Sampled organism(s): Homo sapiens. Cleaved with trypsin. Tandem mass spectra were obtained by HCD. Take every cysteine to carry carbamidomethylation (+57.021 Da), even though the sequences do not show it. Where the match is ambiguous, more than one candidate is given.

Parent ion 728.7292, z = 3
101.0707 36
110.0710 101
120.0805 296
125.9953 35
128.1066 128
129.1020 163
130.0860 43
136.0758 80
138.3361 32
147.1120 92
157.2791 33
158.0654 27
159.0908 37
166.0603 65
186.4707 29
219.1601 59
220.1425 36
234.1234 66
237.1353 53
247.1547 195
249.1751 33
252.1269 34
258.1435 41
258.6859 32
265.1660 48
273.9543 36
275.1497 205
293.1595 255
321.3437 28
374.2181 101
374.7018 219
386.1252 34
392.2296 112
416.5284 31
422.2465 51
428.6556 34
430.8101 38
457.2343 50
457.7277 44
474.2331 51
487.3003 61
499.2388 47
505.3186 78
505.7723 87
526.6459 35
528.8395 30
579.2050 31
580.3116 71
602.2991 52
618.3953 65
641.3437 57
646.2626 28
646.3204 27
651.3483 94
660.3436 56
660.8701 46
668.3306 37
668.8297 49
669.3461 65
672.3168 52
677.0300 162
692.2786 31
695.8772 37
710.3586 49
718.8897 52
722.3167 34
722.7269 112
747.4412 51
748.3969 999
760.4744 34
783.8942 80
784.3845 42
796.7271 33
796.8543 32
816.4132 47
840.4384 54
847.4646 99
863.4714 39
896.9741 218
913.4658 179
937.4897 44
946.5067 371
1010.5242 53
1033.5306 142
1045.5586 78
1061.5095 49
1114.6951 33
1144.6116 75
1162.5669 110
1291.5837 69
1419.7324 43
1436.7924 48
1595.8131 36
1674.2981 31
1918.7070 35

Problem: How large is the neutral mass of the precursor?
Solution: First m/z − 1.00728, then × 3: 2183.166 Da.

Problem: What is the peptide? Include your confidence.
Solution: [+42.0106]-LHVLLFKEEGEVPASAFQK, 99%

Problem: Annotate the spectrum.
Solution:
y(1)	147.1120
y(3)	422.2465
y(5)	580.3116
y(6)	651.3483
y(7)	748.3969
y(7)^2	374.7018
y(8)	847.4646
y(10)	1033.5306
y(11)	1162.5669
y(12)^2	646.3204
y(13)	1419.7324
y(13)^2	710.3586
y(14)^2	783.8942
y(15)^2	840.4384
y(16)^2	896.9741
y(17)^2	946.5067
y(18)^3	677.0300
b(2)	293.1595
b(3)	392.2296
b(4)	505.3186
b(5)	618.3953
b(11)^2	669.3461
b(12)	1436.7924
b(12)^2	718.8897
y(1)-H2O	129.1020
y(1)-NH3	130.0860
y(2)-NH3	258.1435
y(17)-H2O^2	937.4897
b(2)-H2O	275.1497
b(3)-H2O	374.2181
b(4)-H2O	487.3003
b(6)-H2O	747.4412
b(11)-H2O^2	660.3436
b(18)-H2O^2	1010.5242
a(1)	128.1066
a(2)	265.1660
prec-H2O^3	722.7269
int(HV)	237.1353
int(PASAF)	474.2331
immonium Q	101.0707
immonium H	110.0710
immonium F	120.0805